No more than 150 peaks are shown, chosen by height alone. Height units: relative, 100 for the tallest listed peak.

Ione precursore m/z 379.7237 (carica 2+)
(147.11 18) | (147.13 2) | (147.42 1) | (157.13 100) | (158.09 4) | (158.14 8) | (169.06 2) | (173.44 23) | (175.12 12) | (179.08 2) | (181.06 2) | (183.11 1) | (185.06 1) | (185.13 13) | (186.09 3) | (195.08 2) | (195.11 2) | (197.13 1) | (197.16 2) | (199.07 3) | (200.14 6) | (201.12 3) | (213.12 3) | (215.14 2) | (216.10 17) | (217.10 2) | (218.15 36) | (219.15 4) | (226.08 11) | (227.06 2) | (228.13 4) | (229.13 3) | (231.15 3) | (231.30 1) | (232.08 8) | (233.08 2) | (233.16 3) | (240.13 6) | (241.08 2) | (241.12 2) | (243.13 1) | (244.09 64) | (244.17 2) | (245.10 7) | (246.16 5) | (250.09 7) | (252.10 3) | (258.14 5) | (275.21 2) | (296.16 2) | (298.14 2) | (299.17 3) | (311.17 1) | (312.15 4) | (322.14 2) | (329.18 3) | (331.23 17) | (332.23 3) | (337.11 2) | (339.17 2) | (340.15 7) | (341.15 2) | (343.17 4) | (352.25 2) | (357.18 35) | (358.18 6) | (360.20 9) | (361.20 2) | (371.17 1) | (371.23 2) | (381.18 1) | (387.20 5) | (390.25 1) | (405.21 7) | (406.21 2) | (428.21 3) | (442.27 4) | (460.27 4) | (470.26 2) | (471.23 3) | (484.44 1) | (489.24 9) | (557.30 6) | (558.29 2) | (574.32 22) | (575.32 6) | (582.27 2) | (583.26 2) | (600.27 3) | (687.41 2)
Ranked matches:
- AINEIAK: 0.99
Modifications: none | Molecular formula: C33H59N9O11 | Error: -0.7 ppm | Explained intensity: 66% | Bond coverage: 6 of 6 | Observed mass: 757.433 Da | Order taken from the database: none
Peaks accounted for:
| m/z | ion |
|---|---|
| 147.11 | y1+ |
| 157.13 | a2+ |
| 158.14 | a2+ iso1 |
| 185.13 | b2+ |
| 200.14 | y2-H2O+ |
| 201.12 | y2-NH3+ |
| 215.14 | internal EI-CO |
| 216.10 | internal NE-CO |
| 217.10 | internal NE-CO iso1 |
| 218.15 | y2+ |
| 219.15 | y2+ iso1 |
| 226.08 | internal NE-H2O |
| 228.13 | internal IN |
| 243.13 | internal EI |
| 244.09 | internal NE |
| 245.10 | internal NE iso1 |
| 299.17 | b3+ |
| 331.23 | y3+ |
| 332.23 | y3+ iso1 |
| 339.17 | internal INE-H2O |
| 357.18 | internal INE |
| 358.18 | internal INE iso1 |
| 428.21 | b4+ |
| 442.27 | y4-H2O+ |
| 460.27 | y4+ |
| 470.26 | internal INEI |
| 557.30 | y5-NH3+ |
| 574.32 | y5+ |
| 575.32 | y5+ iso1 |
| 687.41 | y6+ |

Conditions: Taxon: Clostridioides difficile 630. Sample conditions: strain: 630; material: cell lysate; extract: RNA-bait pull-down eluate (streptavidin beads). Enzyme used for proteolysis: trypsin. For these measurements the instrument was Orbitrap Fusion and fragmentation was done by HCD.